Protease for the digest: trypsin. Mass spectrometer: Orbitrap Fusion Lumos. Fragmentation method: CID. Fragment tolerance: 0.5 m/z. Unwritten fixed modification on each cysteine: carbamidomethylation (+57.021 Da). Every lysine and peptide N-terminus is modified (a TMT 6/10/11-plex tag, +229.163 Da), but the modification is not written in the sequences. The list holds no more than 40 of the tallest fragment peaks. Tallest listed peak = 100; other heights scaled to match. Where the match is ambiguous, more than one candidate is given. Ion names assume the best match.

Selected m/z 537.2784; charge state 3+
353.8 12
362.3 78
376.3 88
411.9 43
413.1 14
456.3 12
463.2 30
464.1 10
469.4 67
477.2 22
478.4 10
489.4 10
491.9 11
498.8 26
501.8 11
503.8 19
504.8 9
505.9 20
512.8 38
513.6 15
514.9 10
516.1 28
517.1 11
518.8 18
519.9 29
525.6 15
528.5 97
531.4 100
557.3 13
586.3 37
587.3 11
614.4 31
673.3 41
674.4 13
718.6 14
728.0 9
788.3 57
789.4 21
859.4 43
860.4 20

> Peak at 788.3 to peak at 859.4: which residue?
Here the gap is 71.1, a match for alanine (A) with its residue mass of 71.0.

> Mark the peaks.
y5: 586.3
y6 +S: 673.3
y7 +D: 788.3
y8 +A: 859.4
y9++ +H: 498.8
b3 +QAQ: 557.3
b4 +G: 614.4
b5++ +H: 376.3
b6++ +A: 411.9
b7++ +D: 469.4
b8++ +S: 512.8
b12++: 718.6
b8-H2O++: 503.8
precursor-H2O+++: 531.4
y5 iso1: 587.3
y6 iso1: 674.4
y7 iso1: 789.4
y8 iso1: 860.4

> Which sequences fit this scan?
QAQGHADSPSVQR
Confidence: firm, 99%

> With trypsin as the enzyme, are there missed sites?
No missed cleavages.

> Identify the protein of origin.
Cell cycle progression 1 (Ccpg1, A0A8I5ZKK0), residues 447 to 459 (not unique: other genes encoding it, 1).

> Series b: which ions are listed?
b3, b4, b5, b6, b7, b8 and b12.

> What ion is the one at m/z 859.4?
That's y8 at m/z 859.4, in other words the last 8 residues (ADSPSVQR), charge 1+.